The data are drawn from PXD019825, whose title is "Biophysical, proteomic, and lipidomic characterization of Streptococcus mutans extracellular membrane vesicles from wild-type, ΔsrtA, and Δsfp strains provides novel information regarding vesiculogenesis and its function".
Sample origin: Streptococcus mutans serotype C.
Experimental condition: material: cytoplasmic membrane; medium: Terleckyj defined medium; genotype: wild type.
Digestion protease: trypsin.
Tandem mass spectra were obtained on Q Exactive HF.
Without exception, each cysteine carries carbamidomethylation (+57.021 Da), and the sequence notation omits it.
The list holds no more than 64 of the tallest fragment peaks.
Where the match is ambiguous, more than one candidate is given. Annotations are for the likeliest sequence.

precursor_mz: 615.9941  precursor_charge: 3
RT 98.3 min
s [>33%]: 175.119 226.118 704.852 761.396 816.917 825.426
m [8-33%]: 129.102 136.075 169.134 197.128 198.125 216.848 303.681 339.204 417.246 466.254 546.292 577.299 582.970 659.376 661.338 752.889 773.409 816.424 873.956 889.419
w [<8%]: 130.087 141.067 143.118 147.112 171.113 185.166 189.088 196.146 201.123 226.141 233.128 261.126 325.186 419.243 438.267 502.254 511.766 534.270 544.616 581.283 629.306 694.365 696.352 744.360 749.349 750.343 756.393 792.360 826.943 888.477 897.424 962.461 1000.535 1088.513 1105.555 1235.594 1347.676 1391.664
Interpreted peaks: 175.119 [y(1) +R], 417.246 [y(3) +LE], 546.292 [y(4) +E], 659.376 [y(5) +L], 773.409 [y(6) +N], 1000.535 [y(8) +NL], 661.338 [y(11)^2+ +GLE[Cation:Na]], 704.852 [y(12)^2+ +S], 761.396 [y(13)^2+ +L], 825.426 [y(14)^2+ +Q], 873.956 [y(15)^2+ +P], 582.970 [y(15)^3+], 197.128 [b(2) +VP], 325.186 [b(3) +Q], 438.267 [b(4) +L], 756.393 [y(6)-NH3], 1391.664 [y(12)-NH3], 696.352 [y(12)-NH3^2+], 752.889 [y(13)-NH3^2+], 816.424 [y(14)-H2O^2+], 816.917 [y(14)-NH3^2+], 169.134 [a(2)], 143.118 [int. GL-CO], 171.113 [int. GL], 198.125 [int. PQ-CO], 201.123 [int. LS], 226.118 [int. PQ], 339.204 [int. PQL]
Best match: VPQLSGLENLNLELER + a sodium ion in place of a proton (+21.982 Da) (site open)
Certainty: 0.90
From protein: Dihydrolipoyl dehydrogenase (lpdA, A0AAX1K1Q3)
Position in protein: 386-401